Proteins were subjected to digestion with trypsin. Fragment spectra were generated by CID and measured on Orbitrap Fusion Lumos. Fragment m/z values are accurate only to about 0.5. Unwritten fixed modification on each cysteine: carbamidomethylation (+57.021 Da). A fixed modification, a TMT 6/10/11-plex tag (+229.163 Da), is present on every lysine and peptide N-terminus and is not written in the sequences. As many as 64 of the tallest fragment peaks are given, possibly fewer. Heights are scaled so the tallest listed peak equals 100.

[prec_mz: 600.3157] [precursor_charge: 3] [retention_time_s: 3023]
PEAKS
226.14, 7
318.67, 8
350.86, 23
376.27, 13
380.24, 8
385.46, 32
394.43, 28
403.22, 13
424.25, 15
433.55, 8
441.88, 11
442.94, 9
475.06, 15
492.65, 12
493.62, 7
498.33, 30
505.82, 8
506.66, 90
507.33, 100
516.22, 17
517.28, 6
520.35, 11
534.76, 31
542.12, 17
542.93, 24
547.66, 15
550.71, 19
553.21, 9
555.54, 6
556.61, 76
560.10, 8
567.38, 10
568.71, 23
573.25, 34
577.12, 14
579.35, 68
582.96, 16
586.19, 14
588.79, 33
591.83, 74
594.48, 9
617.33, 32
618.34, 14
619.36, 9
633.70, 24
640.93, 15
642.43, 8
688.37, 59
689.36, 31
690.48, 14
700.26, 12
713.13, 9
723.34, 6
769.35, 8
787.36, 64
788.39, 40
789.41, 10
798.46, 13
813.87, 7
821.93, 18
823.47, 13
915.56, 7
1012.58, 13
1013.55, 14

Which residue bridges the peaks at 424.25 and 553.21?
gap=128.96; residue=glutamate (E); residue mass=129.04

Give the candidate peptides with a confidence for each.
GHEM[Oxidation]SPQVATLIDR
Conf.: 0.99

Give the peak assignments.
b4++	350.86
y7++ or b5++	394.43
y3	403.22
b2	424.25
b7++ or y9++	506.66
y4	516.22
y4 isotope	517.28
b3	553.21
b8++	556.61
b9-H2O++	582.96
b9++	591.83
precursor-H2O+++	594.48
y5	617.33
y5 isotope	618.34
b10++	642.43
y6	688.37
y6 isotope	689.36
b4	700.26
b5-H2O	769.35
b5 or y7	787.36
y8	915.56
y9	1012.58

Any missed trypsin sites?
There are none.

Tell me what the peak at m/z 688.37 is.
m/z 688.37 represents y6, namely the last 6 residues (ATLIDR), charge 1+.